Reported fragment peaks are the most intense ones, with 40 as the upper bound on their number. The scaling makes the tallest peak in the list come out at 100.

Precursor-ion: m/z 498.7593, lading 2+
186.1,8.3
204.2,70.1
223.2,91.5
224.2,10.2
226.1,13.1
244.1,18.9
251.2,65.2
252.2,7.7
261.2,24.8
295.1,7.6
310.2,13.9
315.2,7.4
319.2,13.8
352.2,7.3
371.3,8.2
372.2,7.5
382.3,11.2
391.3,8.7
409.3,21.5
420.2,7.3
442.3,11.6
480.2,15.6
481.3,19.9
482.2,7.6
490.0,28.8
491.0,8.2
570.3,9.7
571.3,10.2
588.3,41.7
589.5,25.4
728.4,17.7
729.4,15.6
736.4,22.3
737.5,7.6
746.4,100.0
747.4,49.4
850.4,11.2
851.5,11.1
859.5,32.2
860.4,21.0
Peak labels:
- 261.2: y2 +NK
- 588.3: y5 +PTE
- 746.4: y7 +GT
- 859.5: y8 +I
- 251.2: b2 +HI
- 409.3: b4 +GT
- 736.4: b7 +PTE
- 850.4: b8 +N
- 244.1: y2-NH3
- 570.3: y5-H2O
- 571.3: y5-NH3
- 728.4: y7-H2O
- 391.3: b4-H2O
- 223.2: a2
- 490.0: precursor-H2O^2+
- 737.5: b7 iso1
- 747.4: y7 iso1
- 860.4: y8 iso1
Call: HIGTPTENK, probability 99%
Monoisotopic mass: 995.5036 Da
Error: +0.4 ppm
Share of listed intensity explained: 65%
Backbone bonds with an ion: 5 of 8
Neutral mass: 995.504 Da

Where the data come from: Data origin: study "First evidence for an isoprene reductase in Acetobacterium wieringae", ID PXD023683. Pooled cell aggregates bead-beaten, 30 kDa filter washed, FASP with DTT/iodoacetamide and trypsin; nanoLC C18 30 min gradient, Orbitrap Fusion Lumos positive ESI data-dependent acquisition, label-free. Sample details: organism: enrichment culture (Acetobacterium wieringae and Comamonas sp.); material: cells; medium: H2/bicarbonate minimal medium; treatment: isoprene; time: 10 days. The protein sample was treated with trypsin for digestion. Spectra were acquired by HCD fragmentation; the instrument was Orbitrap Fusion Lumos. The fragment scans are low resolution (about ±0.5 m/z).